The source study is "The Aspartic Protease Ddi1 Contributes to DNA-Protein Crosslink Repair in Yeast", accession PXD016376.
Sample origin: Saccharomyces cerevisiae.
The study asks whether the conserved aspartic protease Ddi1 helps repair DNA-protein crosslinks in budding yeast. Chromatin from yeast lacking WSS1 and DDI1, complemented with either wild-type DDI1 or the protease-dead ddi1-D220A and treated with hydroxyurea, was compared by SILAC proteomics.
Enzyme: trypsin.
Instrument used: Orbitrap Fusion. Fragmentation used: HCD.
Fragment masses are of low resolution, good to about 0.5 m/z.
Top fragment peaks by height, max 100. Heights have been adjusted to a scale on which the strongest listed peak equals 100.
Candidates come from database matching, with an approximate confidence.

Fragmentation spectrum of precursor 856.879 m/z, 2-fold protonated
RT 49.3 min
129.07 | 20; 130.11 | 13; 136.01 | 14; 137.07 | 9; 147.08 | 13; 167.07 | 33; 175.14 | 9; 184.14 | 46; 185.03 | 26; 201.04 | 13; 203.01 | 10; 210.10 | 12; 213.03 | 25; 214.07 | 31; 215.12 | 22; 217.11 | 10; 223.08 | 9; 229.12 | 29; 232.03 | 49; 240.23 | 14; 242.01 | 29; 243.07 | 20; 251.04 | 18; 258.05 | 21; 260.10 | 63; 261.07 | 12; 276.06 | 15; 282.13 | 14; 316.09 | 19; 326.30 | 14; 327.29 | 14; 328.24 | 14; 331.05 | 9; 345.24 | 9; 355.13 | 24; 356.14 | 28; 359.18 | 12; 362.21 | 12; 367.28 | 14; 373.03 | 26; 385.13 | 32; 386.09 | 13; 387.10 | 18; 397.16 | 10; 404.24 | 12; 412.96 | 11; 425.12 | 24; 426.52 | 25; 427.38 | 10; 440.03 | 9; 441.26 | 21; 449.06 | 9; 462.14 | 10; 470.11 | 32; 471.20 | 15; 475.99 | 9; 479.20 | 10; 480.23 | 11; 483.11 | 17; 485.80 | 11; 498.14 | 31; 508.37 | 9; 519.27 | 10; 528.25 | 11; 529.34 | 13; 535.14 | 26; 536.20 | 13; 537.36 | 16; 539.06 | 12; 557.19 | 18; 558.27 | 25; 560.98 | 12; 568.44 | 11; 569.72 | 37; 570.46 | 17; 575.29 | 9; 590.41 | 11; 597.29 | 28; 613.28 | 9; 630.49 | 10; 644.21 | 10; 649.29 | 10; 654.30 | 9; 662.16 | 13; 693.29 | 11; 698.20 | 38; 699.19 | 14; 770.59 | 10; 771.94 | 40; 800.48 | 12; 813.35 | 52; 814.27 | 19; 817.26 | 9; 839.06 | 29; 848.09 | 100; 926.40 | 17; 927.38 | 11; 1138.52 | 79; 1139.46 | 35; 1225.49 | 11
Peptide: QMIDSPDIDYMQEK (almost certain)
Formula: C72H113N17O27S2; Theoretical neutral mass: 1711.7433 Da; Matched intensity: 45%; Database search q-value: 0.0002; Protein: Nuclear migration protein NUM1 (NUM1, Q00402); Residues: 1723-1736; Order not fixed by the main ion series: Q1-M2, P6-D7
Peak identities: 129.07 (y(1)-H2O), 136.01 (imm(Y)), 147.08 (y(1)), 232.03 (a(2)), 242.01 (b(2)-H2O), 258.05 (y(2)-H2O), 260.10 (b(2)), 276.06 (y(2)), 345.24 (a(3)), 355.13 (b(3)-H2O), 356.14 (b(3)-NH3), 373.03 (b(3)), 387.10 (y(3)-NH3), 404.24 (y(3)), 470.11 (b(4)-H2O), 535.14 (y(4)), 557.19 (b(5)-H2O), 558.27 (b(5)-NH3), 569.72 (y(9)++), 575.29 (b(5)), 644.21 (a(6)), 654.30 (b(6)-H2O), 698.20 (y(5)), 699.19 (y(5) iso1), 813.35 (y(6)), 814.27 (y(6) iso1), 848.09 (precursor-H2O++), 926.40 (y(7)), 927.38 (y(7) iso1), 1138.52 (y(9)), 1139.46 (y(9) iso1), 1225.49 (y(10))